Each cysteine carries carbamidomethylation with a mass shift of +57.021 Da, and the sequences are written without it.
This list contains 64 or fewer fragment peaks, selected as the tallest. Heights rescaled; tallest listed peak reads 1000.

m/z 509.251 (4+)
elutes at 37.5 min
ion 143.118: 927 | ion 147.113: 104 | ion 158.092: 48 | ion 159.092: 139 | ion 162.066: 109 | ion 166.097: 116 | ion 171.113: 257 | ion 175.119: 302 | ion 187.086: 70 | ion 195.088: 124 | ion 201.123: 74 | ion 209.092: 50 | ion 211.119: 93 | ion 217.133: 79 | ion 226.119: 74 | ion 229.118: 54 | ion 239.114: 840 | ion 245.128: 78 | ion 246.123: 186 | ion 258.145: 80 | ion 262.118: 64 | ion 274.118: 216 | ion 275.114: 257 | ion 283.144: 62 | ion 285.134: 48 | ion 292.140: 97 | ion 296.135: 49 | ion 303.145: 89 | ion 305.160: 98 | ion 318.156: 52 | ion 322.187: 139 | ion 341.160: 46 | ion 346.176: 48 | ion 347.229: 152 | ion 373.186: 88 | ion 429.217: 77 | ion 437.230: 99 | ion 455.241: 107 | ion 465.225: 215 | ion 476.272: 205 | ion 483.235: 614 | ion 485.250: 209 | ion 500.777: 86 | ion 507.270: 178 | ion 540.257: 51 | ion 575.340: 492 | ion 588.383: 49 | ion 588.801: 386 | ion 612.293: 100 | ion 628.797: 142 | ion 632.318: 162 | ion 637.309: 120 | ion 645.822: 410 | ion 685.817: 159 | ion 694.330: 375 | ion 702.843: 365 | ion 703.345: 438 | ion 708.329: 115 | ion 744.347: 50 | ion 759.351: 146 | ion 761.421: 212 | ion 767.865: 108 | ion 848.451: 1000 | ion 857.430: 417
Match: HTPFFNNYRPQFYFR
Estimated confidence: 99%
Explained intensity: 52%
Cleavages seen: 11 of 14
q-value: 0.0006
Assignments: 158.092 y1-17, 175.119 y1, 211.119 a2, 217.133 internal PF-28, 226.119 internal PQ, 239.114 b2, 245.128 internal PF, 262.118 internal FN, 305.160 y2-17, 318.156 b3-18, 322.187 y2, 346.176 internal TPF, 373.186 internal PQF, 429.217 y6^2+, 455.241 a4, 465.225 b4-18, 483.235 b4, 485.250 y3, 507.270 y7^2+, 588.801 y8^2+, 612.293 b5-18, 628.797 b10-18^2+, 632.318 y4, 637.309 y9-17^2+, 645.822 y9^2+, 694.330 y10-17^2+, 702.843 y10^2+, 703.345 y10^2+ 13C, 744.347 b6, 767.865 y11-17^2+, 857.430 y6

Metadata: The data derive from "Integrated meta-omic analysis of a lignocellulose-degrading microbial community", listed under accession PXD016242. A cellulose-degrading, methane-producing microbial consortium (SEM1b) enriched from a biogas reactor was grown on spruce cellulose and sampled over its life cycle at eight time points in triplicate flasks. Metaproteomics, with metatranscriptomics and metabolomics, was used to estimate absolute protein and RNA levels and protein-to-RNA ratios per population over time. The sample: organism: SEM1b microbial consortium (Ruminiclostridium thermocellum, Coprothermobacter proteolyticus, Methanothermobacter thermautotrophicus and others); material: cells from culture; medium: spruce cellulose medium; time: 23 h. For digestion, trypsin was used. The instrument was Q Exactive, and the fragmentation method was HCD.